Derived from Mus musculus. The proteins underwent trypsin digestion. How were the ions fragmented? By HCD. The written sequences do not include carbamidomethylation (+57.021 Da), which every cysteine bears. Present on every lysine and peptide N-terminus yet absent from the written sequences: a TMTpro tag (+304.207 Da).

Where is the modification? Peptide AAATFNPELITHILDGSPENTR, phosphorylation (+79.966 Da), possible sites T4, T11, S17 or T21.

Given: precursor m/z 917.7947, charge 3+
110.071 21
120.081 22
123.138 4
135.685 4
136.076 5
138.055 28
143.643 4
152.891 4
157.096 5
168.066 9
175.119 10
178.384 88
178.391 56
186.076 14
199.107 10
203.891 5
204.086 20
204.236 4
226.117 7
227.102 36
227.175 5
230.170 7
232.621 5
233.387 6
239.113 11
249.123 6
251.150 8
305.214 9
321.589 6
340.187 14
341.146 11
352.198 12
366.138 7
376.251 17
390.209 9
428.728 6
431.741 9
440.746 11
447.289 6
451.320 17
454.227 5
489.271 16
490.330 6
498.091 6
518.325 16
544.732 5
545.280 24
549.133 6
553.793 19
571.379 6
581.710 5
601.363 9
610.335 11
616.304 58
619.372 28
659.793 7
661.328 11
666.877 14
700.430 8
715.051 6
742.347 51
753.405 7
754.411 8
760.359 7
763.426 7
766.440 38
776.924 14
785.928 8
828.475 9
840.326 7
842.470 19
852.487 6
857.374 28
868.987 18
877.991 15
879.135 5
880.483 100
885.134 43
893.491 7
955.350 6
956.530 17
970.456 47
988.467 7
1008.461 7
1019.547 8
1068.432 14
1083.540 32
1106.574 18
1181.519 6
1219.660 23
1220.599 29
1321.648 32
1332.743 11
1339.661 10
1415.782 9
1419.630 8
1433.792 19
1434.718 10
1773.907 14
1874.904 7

The modification resides on S17; written in full, AAATFNPELITHILDGS(ph)PENTR. S17, not T21, is consistent with y3 at 390.209 and y5 at 616.304. Ion evidence (b13(2+) at 842.470, b15(2+) at 956.530 and b11 at 1433.792) fits S17, not T11. A modification at S17 accounts for b4 at 619.372, b5 at 766.440 and b6 at 880.483, whereas one at T4 does not.

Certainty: very strong
Explained peaks: imm(H) at 110.071 | imm(F) at 120.081 | y1 at 175.119 | internal PE-CO at 199.107 | internal PE at 227.102 | internal LI at 227.175 | internal TH at 239.113 | internal TF at 249.123 | internal HI at 251.150 | cleaved tag at 305.214 | internal PEL at 340.187 | internal NPE at 341.146 | internal ITH at 352.198 | b1 at 376.251 | y3 at 390.209 | b2 at 447.289 | internal NPEL at 454.227 | a3 at 490.330 | b3 at 518.325 | b4-H2O at 601.363 | y5 at 616.304 | b4 at 619.372 | y11(2+) at 659.793 | y12-H3PO4(2+) at 661.328 | y7-H3PO4 at 742.347 | b5 at 766.440 | b12-H2O(2+) at 776.924 | b12(2+) at 785.928 | y7 at 840.326 | b13(2+) at 842.470 | a6 at 852.487 | y8-H3PO4 at 857.374 | b6 at 880.483 | p-H3PO4(3+) at 885.134 | y8 at 955.350 | b15(2+) at 956.530 | y9-H3PO4 at 970.456 | b17-H3PO4(2+) at 1019.547 | y9 at 1068.432 | y10-H3PO4 at 1083.540 | b8 at 1106.574 | y10 at 1181.519 | b9 at 1219.660 | y11-H3PO4 at 1220.599 | y12-H3PO4 at 1321.648 | b10 at 1332.743 | b11-H2O at 1415.782 | y12 at 1419.630 | b11 at 1433.792 | y16-H3PO4 at 1773.907